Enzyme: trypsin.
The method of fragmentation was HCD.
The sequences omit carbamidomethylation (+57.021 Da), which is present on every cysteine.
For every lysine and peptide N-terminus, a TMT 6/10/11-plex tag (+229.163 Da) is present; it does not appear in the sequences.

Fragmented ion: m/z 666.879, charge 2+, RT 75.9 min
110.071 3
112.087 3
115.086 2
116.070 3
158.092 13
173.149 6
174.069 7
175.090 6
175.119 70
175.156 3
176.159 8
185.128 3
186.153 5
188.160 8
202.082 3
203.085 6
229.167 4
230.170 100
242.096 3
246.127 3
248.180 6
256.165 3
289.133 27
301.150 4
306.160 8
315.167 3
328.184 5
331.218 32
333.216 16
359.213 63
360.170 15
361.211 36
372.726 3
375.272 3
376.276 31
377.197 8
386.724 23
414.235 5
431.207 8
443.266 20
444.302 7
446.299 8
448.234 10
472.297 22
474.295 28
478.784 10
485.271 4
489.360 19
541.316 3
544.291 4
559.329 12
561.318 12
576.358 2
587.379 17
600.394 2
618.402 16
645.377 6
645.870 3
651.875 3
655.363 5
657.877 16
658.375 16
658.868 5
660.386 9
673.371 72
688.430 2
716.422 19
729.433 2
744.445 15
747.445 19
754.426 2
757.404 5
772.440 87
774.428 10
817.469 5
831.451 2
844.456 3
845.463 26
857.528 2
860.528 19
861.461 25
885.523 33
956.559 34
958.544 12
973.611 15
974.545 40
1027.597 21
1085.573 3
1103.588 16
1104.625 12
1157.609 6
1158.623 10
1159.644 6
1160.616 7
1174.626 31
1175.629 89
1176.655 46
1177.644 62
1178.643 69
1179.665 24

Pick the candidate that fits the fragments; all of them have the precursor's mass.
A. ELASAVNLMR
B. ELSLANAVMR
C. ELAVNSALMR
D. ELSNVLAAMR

D, namely ELSNVLAAMR. b and y ions matched in the spectrum: 8 for A, 10 for B, 8 for C and 17 for D.

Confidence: 99%
Peak assignments:
* 112.087 = imm R-NH3
* 158.092 = y1-NH3
* 175.090 = int(AM-CO)
* 175.119 = y1
* 185.128 = int(LA)
* 202.082 = int(SN)
* 203.085 = int(AM)
* 230.170 = whole tag
* 256.165 = int(LAA)
* 289.133 = y2-NH3
* 301.150 = int(SNV)
* 306.160 = y2
* 315.167 = int(LSN)
* 331.218 = a1
* 359.213 = b1
* 360.170 = y3-NH3
* 377.197 = y3
* 414.235 = int(LSNV)
* 431.207 = y4-NH3
* 444.302 = a2
* 448.234 = y4
* 472.297 = b2
* 541.316 = b3-H2O
* 544.291 = y5-NH3
* 559.329 = b3
* 561.318 = y5
* 645.377 = a4
* 655.363 = b4-H2O
* 657.877 = precursor-H2O 2+
* 658.375 = precursor-H2O 2+ isotope
* 660.386 = y6
* 673.371 = b4
* 744.445 = a5
* 754.426 = b5-H2O
* 757.404 = y7-NH3
* 772.440 = b5
* 774.428 = y7
* 857.528 = a6
* 861.461 = y8
* 885.523 = b6
* 956.559 = b7
* 974.545 = y9
* 1027.597 = b8